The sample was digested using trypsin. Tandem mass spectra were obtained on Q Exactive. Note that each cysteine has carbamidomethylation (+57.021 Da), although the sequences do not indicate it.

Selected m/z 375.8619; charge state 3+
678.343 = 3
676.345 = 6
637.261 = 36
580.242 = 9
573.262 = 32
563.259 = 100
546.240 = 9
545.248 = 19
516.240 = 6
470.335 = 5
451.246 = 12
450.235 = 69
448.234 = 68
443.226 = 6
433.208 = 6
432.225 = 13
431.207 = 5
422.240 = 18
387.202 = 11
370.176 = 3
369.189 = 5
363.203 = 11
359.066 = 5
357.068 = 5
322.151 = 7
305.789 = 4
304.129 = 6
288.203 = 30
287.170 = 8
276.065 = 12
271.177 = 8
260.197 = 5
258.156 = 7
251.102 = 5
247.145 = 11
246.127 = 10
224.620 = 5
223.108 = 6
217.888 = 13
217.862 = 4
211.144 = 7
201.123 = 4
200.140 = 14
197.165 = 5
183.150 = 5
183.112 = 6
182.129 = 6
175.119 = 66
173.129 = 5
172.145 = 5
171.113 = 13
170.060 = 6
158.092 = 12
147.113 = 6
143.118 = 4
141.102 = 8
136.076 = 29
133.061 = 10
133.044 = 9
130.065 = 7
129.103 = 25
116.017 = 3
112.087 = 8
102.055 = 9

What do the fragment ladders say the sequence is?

Taking the precursor at m/z 375.8619 with its charge of 3+, we get a neutral mass of 1124.564 Da.

With water plus a proton (19.018) as the starting point, the y ladder from the C-terminus reads:
y1 175.119: +156.101 = R
y2 288.203: +113.084 = L/I
y3 448.234: +160.031 = C(+57.02)
y4 563.259: +115.025 = D
y5 676.345: +113.086 = L/I
Difference between MH+ and the last y ion: 449.23 = an unread stretch

b ions, from the N-terminus, starting at a proton (1.007):
b2 200.140: +199.133 = a gap consistent with A + K
b3 287.170: +87.030 = S
b4 450.235: +163.065 = Y
b6 678.343: +228.108 = a gap consistent with D + L/I, or E + V, or M + P
From the final b ion to the whole peptide (MH+ minus water): 429.22 = an unread stretch

Putting the steps together: <gap 199.133>SYLDCLR. This is not a full sequence. Each L may be isoleucine.

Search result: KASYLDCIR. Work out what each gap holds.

199.133: KA, 199.132 by calculation
Total: 1124.565 Da calculated, 1124.564 Da from the precursor.

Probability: 99%
Annotation: 112.087 imm R-17; 133.044 imm C(cam); 136.076 imm Y; 158.092 y1-17; 172.145 a2; 175.119 y1; 182.129 b2-18; 183.112 b2-17; 200.140 b2; 223.108 int. SY-28; 224.620 y3^2+; 251.102 int. SY; 271.177 y2-17; 276.065 int. DC; 287.170 b3; 288.203 y2; 422.240 a4; 431.207 y3-17; 432.225 b4-18; 433.208 b4-17; 448.234 y3; 450.235 b4; 545.248 y4-18; 546.240 y4-17; 563.259 y4; 676.345 y5; 678.343 b6